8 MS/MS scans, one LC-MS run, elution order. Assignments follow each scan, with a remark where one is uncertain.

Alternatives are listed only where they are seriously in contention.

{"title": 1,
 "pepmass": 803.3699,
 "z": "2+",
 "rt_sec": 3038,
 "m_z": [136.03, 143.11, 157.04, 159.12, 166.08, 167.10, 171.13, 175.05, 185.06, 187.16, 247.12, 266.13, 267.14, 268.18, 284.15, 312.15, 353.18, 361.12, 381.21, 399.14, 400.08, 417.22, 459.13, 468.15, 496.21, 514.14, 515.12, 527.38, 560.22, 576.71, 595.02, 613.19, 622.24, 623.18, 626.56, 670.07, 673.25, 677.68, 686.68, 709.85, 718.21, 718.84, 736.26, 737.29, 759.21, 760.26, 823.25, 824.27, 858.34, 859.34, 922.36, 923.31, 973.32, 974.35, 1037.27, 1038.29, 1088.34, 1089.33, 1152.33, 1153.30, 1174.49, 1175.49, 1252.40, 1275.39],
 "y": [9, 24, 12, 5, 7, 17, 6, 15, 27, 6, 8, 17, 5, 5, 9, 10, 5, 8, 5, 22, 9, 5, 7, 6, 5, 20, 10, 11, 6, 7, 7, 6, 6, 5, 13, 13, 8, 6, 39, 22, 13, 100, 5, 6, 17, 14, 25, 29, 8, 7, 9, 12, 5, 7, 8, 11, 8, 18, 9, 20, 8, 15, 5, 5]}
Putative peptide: GIPSVDDVSNYM[+15.9949]HR
Reliability: very strong
Modifications: oxidation on M12 | Formula: C67H104N20O24S | Calculated monoisotopic mass: 1604.7253 Da | Bonds covered: 12 of 13 | Source protein: Putative HD domain protein (SPN3US_0251, G5DEZ4)
Fragment ions:
ion	m/z
y1+	175.05
y2+	312.15
y3+	459.13
y4+	622.24
y5+	736.26
y6+	823.25
y7+	922.36
y8+	1037.27
y9+	1152.33
y9++	576.71
y10++	626.56
y11++	670.07
b2+	171.13
y1-H2O+	157.04
a2+	143.11
y5-H2O+ or y12++	718.21
Y immonium	136.03

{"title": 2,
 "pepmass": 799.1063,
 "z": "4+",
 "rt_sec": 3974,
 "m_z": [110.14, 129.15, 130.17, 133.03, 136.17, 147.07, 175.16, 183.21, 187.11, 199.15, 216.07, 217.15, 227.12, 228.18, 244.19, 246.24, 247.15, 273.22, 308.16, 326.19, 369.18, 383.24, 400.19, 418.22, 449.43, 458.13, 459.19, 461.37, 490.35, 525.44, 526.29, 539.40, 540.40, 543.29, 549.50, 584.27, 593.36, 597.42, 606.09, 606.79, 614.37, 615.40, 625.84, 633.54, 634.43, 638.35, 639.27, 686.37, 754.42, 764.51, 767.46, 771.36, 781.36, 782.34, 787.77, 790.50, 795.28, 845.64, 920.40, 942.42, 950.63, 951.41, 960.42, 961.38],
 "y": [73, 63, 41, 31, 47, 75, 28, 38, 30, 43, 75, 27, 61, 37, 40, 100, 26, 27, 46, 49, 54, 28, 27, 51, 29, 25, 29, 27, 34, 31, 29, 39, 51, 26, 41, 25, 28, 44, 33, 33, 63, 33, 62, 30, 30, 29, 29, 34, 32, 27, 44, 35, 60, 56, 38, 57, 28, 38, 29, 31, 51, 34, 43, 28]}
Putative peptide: C[+57.0215]M[+15.9949]QMAM[+15.9949]HGVDTPIDYLNSHGTSTPVGDVK
Reliability: weak
Competing matches: C[+57.0215]M[+15.9949]QM[+15.9949]AMHGVDTPIDYLNSHGTSTPVGDVK (very weak); C[+57.0215]MQM[+15.9949]AM[+15.9949]HGVDTPIDYLNSHGTSTPVGDVK (very weak)
The doubt is over which residue is modified.
Fragment ions for the first candidate:
ion	m/z
y1+	147.07
y2+	246.24
y4+	418.22
y6+	614.37
y10+	960.42
y15++	787.77
y16++	845.64
y18++	950.63
b2+	308.16
b5+	638.35
b8++	490.35
b20+++	764.51
y4-H2O+	400.19
a1+	133.03
H immonium	110.14
Y immonium	136.17
y6+ isotope	615.40
y10+ isotope	961.38

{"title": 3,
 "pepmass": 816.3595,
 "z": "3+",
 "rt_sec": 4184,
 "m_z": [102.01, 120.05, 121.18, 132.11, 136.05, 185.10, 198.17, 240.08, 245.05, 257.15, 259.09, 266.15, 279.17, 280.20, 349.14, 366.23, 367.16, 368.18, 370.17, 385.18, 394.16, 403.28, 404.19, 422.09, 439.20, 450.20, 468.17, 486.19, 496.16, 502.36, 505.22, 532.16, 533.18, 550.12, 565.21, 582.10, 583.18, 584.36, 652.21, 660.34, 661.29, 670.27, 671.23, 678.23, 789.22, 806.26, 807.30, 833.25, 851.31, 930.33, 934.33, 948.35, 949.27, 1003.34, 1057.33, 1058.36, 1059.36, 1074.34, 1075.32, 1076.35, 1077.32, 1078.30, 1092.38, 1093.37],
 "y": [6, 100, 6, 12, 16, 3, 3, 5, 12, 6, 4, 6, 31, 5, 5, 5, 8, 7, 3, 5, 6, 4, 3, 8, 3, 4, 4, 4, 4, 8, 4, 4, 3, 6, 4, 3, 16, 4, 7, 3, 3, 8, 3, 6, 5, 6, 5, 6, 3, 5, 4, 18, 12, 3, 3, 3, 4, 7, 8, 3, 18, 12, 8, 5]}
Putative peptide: SGGGYQQQQSAPPATTDSYDEFL
Reliability: strong
Modifications: none | Formula: C105H151N27O41 | Calculated monoisotopic mass: 2446.0561 Da | Bonds covered: 9 of 22 | Source protein: Uncharacterized protein (SPN3US_0029, G5DEC2)
Fragment ions:
ion	m/z
y1+	132.11
y2+	279.17
b4+	259.09
b5+	422.09
b6+	550.12
b7+	678.23
b8+	806.26
b9+	934.33
b11+	1092.38
y4-H2O+	505.22
b6-H2O+	532.16
b8-NH3+	789.22
b10-H2O+	1003.34
F immonium	120.05
Y immonium	136.05
b11+ isotope	1093.37

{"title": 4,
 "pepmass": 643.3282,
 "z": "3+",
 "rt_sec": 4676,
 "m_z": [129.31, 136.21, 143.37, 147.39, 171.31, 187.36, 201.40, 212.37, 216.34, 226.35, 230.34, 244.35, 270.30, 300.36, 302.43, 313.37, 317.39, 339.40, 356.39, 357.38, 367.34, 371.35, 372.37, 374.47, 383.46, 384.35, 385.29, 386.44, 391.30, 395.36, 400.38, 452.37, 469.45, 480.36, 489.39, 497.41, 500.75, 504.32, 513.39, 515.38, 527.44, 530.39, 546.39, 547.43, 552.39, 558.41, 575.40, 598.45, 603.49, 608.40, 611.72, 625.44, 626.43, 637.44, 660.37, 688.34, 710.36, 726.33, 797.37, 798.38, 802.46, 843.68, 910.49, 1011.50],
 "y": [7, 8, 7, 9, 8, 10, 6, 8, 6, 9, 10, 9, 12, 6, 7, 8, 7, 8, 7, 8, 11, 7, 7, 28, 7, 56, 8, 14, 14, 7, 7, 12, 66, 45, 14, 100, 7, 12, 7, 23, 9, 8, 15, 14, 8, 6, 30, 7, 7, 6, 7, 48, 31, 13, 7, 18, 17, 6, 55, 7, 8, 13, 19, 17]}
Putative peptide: NEM[+15.9949]LAITQTLSYTEAVK
Reliability: very strong
Modifications: oxidation on M3 | Formula: C83H138N20O30S | Calculated monoisotopic mass: 1926.9608 Da | Bonds covered: 7 of 16 | Source protein: Putative major capsid protein (SPN3US_0075, G5DEG8)
Fragment ions:
ion	m/z
y6+	710.36
y7+	797.37
y8+	910.49
y9+	1011.50
b4+	504.32
b5+	575.40
b6+	688.34
y5-NH3+	530.39
y9-H2O++	497.41
b9-H2O++	500.75
a6+	660.37
p-H2O+++	637.44
Y immonium	136.21
y7+ isotope	798.38

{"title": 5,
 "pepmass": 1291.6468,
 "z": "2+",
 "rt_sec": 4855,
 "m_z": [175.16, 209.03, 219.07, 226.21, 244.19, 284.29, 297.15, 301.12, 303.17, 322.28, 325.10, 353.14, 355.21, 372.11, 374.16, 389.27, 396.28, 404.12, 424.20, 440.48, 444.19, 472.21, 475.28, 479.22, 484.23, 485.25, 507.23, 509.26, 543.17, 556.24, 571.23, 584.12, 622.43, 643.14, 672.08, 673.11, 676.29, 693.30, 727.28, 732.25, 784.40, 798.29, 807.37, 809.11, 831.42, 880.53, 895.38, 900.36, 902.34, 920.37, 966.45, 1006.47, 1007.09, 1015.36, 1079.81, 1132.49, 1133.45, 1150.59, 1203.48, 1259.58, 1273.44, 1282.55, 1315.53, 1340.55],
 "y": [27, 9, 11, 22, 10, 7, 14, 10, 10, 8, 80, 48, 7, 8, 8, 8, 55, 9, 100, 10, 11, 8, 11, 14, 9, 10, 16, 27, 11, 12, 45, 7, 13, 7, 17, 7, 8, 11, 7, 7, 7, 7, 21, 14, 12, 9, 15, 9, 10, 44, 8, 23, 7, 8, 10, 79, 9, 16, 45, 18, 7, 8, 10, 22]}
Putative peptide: [-17.0265]-QAGIAM[+15.9949]PQVAIYHAPDINAFATGAR
Reliability: very strong
Modifications: cyclisation to pyroglutamate on the N-terminus and oxidation on M6 | Formula: C115H176N32O34S | Calculated monoisotopic mass: 2581.2747 Da | Bonds covered: 16 of 24
Fragment ions:
ion	m/z
y1+	175.16
y3+	303.17
y4+	404.12
y5+	475.28
y6+	622.43
y7+	693.30
y8+	807.37
y9+	920.37
y11+	1132.49
y12+	1203.48
y13+	1340.55
y15++	809.11
y19++	1006.47
b4+	353.14
b5+	424.20
b6+	571.23
b9+	895.38
b10+	966.45
y7-NH3+	676.29
a4+	325.10
a5+	396.28
a6+	543.17
p-H2O++	1282.55
y11+ isotope	1133.45

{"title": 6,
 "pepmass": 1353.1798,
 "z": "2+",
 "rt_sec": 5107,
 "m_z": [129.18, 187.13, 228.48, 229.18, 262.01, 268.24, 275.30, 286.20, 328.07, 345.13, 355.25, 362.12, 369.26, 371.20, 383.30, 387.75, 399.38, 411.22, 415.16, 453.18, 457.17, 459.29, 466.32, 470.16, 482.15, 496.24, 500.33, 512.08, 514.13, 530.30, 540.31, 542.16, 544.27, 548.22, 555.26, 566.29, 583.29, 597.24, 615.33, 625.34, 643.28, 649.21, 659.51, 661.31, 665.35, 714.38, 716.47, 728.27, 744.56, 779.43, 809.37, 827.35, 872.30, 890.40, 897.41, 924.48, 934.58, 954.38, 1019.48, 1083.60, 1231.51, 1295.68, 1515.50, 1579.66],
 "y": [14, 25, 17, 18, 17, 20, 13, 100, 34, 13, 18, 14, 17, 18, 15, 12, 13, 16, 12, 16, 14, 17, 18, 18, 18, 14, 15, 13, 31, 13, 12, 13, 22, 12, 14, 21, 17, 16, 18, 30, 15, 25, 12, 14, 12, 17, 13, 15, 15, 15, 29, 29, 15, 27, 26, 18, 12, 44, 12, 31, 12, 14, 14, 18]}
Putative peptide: SVVIDETTPAIGAGVVIEGTM[+15.9949]TGEGGTK
Reliability: very strong
Modifications: oxidation on M21 | Formula: C114H193N29O44S | Calculated monoisotopic mass: 2704.3477 Da | Bonds covered: 14 of 27 | Source protein: Putative tail sheath protein (SPN3US_0256, G5DEZ9)
Fragment ions:
ion	m/z
y4+	362.12
y6+	548.22
y7+	649.21
y9+	897.41
y10+	954.38
y11+	1083.60
y13+	1295.68
y17+	1579.66
b2+	187.13
b3+	286.20
b4+	399.38
b5+	514.13
b6+	643.28
b7+	744.56
y1-H2O+	129.18
y4-NH3+	345.13
y6-H2O+	530.30
b3-H2O+	268.24
b5-H2O+	496.24
b6-H2O+	625.34
b8-H2O+	827.35
b9-H2O+	924.48
a4+	371.20
a6+	615.33
a7+	716.47

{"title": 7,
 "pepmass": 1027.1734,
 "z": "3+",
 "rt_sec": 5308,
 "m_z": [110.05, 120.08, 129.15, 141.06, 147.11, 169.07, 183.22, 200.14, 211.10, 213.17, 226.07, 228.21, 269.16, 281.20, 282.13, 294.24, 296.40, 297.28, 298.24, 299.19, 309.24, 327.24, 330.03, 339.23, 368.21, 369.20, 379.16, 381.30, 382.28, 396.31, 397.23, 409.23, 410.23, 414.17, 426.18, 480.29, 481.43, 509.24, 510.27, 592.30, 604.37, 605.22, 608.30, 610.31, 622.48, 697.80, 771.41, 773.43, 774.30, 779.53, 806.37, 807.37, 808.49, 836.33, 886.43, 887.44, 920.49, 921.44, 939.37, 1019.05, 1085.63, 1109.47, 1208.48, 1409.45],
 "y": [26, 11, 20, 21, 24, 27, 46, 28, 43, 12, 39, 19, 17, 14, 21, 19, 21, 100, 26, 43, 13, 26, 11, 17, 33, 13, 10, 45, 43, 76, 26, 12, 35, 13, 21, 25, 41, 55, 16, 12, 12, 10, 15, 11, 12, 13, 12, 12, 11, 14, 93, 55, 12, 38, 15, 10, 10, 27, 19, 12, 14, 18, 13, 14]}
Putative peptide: LPAGAVITYNEQHFEPDIYDPTQVSFK
Reliability: very strong
Modifications: none | Formula: C142H207N33O44 | Calculated monoisotopic mass: 3078.4975 Da | Bonds covered: 17 of 26 | Source protein: Putative DNA-directed RNA polymerase beta subunit 5 (SPN3US_0241, G5DEY4)
Fragment ions:
ion	m/z
y1+	147.11
y2+	294.24
y3+	381.30
y4+	480.29
y5+	608.30
y7+	806.37
y8+	921.44
b2+	211.10
b3+	282.13
b4+	339.23
b5+	410.23
b6+	509.24
b7+	622.48
b9+	886.43
b13++	697.80
b14++	771.41
b15++	836.33
y1-H2O+	129.15
b7-H2O+	604.37
a2+	183.22
H immonium	110.05
F immonium	120.08
b6+ isotope	510.27
y7+ isotope	807.37
b9+ isotope	887.44

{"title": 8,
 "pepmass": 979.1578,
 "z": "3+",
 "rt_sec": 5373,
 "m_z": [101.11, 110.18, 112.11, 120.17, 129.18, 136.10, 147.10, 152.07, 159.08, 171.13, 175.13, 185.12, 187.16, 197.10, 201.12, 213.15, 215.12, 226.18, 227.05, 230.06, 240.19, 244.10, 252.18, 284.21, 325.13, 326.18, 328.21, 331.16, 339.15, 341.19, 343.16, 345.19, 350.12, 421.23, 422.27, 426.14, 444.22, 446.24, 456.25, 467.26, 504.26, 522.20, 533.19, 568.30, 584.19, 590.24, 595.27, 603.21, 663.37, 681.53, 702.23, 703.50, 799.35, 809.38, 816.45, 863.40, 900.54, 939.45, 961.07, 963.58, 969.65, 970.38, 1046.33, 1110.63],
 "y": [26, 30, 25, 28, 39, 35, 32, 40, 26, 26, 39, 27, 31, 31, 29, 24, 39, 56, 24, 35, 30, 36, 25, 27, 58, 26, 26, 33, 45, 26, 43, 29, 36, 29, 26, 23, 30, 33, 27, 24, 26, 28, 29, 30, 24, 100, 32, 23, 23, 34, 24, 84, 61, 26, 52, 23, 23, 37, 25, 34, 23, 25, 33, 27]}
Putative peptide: ITQPQIQQTQDVTQDTM[+15.9949]FLLGSDALK
Reliability: very strong
Modifications: oxidation on M17 | Formula: C126H207N33O45S | Calculated monoisotopic mass: 2934.4645 Da | Bonds covered: 14 of 25
Fragment ions:
ion	m/z
y1+	147.10
y3+	331.16
y4+	446.24
y5+	533.19
y6+	590.24
y7+	703.50
y8+	816.45
y9+	963.58
y10+	1110.63
b2+	215.12
b3+	343.16
b5+	568.30
b7+	809.38
b15++	863.40
y1-H2O+	129.18
b2-H2O+	197.10
b3-H2O+	325.13
b6-H2O+	663.37
a2+	187.16
F immonium	120.17

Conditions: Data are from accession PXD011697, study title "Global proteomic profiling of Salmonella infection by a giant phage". organism=Salmonella phage SPN3US. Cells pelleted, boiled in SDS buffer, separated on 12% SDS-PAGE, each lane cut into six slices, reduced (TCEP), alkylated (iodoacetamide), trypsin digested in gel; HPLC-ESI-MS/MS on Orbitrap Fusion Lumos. Sample conditions: material: cells; medium: M9CA medium with glucose. The digestion used trypsin. Instrument used: Orbitrap Fusion Lumos. The fragment scans are low resolution (about ±0.5 m/z).